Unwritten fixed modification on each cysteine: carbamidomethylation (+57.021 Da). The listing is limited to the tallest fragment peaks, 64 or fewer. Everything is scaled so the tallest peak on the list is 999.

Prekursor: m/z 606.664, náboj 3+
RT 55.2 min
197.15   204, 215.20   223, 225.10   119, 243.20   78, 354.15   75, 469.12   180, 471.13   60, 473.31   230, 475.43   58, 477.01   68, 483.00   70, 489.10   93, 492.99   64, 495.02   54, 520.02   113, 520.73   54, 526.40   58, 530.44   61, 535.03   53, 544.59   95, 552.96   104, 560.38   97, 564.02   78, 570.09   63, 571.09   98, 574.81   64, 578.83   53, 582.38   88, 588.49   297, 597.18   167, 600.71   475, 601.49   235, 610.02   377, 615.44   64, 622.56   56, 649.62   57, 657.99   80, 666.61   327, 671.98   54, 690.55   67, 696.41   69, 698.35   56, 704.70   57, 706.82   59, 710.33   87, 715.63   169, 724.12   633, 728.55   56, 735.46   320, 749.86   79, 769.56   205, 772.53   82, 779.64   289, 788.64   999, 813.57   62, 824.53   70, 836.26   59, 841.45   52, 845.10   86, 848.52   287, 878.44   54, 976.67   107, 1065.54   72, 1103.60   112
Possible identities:
* ELEDLNQKLFDLRGK, probability 0.50
* EIEDLNQKIFDLRGK, probability 0.50
The I/L forms fit the peaks equally well.
Interpreted peaks for the leading candidate: y13++ at 788.64, y12++ at 724.12, prec-H2O+++ at 600.71, y10++ at 610.02, y11++ at 666.61, y6 at 735.46, y5 at 588.49, y13-H2O++ at 779.64, y7 at 848.52, y4 at 473.31, a2 at 215.20, b2-H2O at 225.10, y8 at 976.67, y9++ at 552.96, y8++ at 489.10, b5-H2O at 582.38, y14++ at 845.10, b2 at 243.20, b3-H2O at 354.15, b7-H2O at 824.53, b6-H2O at 696.41

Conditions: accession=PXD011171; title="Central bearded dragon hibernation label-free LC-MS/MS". The analysed material came from Pogona vitticeps. Peptides were generated by digestion with trypsin. Run on Orbitrap Fusion Lumos. MS2 resolution: low (0.5 m/z tolerance).